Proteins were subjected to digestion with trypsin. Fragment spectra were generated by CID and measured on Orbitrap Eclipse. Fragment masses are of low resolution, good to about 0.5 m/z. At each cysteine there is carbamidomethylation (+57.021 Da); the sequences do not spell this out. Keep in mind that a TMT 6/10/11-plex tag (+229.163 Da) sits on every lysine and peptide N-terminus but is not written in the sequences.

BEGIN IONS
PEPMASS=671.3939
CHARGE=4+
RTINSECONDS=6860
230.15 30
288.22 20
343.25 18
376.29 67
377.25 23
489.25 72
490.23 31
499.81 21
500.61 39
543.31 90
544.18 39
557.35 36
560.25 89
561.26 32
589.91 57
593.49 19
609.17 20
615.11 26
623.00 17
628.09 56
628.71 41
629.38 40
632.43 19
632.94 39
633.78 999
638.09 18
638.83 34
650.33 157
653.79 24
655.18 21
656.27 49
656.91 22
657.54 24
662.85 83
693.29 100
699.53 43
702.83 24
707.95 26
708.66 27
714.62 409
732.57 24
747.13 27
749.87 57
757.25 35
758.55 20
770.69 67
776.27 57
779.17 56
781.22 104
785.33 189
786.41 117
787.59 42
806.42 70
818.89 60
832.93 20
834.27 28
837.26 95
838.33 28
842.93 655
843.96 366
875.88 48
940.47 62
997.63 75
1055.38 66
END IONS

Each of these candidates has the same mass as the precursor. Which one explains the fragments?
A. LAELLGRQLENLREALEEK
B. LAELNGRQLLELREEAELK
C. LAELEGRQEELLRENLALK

It is C, LAELEGRQEELLRENLALK. Count the b and y ions that match: 10 for A, 13 for B and 24 for C.

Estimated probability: 0.99
Peak assignments: 376.29 [y1]; 489.25 [y2]; 560.25 [y3]; 650.33 [y9 2+]; 714.62 [y10 2+]; 842.93 [y12 2+]; 633.78 [y14 3+]; 343.25 [b1]; 543.31 [b3]; 656.27 [b4]; 785.33 [b5]; 693.29 [b10 2+]; 377.25 [y1 M+1]; 490.23 [y2 M+1]; 544.18 [b3 M+1]; 561.26 [y3 M+1]; 786.41 [b5 M+1]